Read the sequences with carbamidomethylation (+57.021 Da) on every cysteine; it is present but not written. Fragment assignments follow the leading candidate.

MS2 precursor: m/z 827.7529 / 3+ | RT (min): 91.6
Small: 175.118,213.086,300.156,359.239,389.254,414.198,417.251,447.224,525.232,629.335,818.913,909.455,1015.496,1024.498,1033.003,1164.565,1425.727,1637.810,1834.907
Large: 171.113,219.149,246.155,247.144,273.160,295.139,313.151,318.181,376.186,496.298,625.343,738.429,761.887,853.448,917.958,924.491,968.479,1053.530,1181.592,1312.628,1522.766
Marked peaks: 171.113 b2; 175.118 y1; 219.149 internal-VF-CO; 246.155 y2; 247.144 internal-VF; 295.139 internal-PTN-H2O; 300.156 internal-TPT; 313.151 internal-PTN; 318.181 b3; 359.239 y3; 376.186 internal-FVE; 389.254 a4; 414.198 internal-TPTN; 417.251 b4; 496.298 y4; 625.343 y5; 629.335 b6-H2O; 738.429 y6; 761.887 y13^2+; 818.913 y14^2+; 853.448 y7; 909.455 y16-NH3^2+; 917.958 y16^2+; 924.491 y8; 968.479 y17^2+; 1024.498 y18-NH3^2+; 1033.003 y18^2+; 1053.530 y9; 1164.565 y10-NH3; 1181.592 y10; 1312.628 y11; 1425.727 y12; 1522.766 y13; 1834.907 y16
Best match: AVFVETPTNPLMQEADIEHIAR - 99%
Modifications: none | Elemental formula: C109H173N29O35S | Error: -0.0 ppm | Matched intensity: 94% | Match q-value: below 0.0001 | Protein match: Cystathionine gamma-synthase/O-acetylhomoserine (thiol)-lyase (metI, O31631) | Location: 139-160 | Species: Bacillus subtilis | Order taken from the database: A1-V2, P7-T8

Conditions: The study's record names Escherichia coli and Bacillus subtilis subsp. subtilis 6051-HGW. Sample details: strain: ATCC 6051; material: cells; medium: Bacillus minimal medium with glucose; treatment: glucose-2-13C labeling; dose: 0% 13C2 glucose (natural abundance). Proteins were proteolysed with trypsin. Setup: Q Exactive Plus, HCD.